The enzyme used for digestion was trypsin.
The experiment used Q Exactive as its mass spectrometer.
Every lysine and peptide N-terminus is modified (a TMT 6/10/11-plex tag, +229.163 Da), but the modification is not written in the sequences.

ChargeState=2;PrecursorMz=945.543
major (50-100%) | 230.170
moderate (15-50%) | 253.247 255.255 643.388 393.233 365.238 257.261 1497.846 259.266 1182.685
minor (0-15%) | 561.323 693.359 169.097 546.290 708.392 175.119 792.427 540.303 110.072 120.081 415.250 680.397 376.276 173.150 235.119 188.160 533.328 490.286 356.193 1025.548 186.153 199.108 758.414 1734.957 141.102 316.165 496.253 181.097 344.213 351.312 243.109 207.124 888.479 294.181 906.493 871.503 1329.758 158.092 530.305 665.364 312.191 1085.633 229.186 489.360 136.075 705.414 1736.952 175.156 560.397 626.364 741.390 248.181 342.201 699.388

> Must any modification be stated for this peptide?
None to report.

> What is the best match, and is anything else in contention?
1. YPAFPTILDINQIR, probability 0.99

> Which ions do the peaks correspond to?
imm. F 120.08; imm. Y 136.08; y1-NH3 158.09; y1 175.12; tag ion 230.17; internal PTI-H2O 294.18; internal PTI 312.19; internal PAF 316.17; internal ILD 342.20; internal INQ 356.19; a1 365.24; b1 393.23; b2 490.29; y4 530.31; a3 533.33; internal PTILD 540.30; b3 561.32; y5-NH3 626.36; y5 643.39; a4 680.40; b4 708.39; y6-NH3 741.39; y6 758.41; y7 871.50; b6-H2O 888.48; b6 906.49; y9 1085.63; y10 1182.69; y11 1329.76; y13 1497.85

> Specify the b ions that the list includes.
b1, b2, b3, b4 and b6.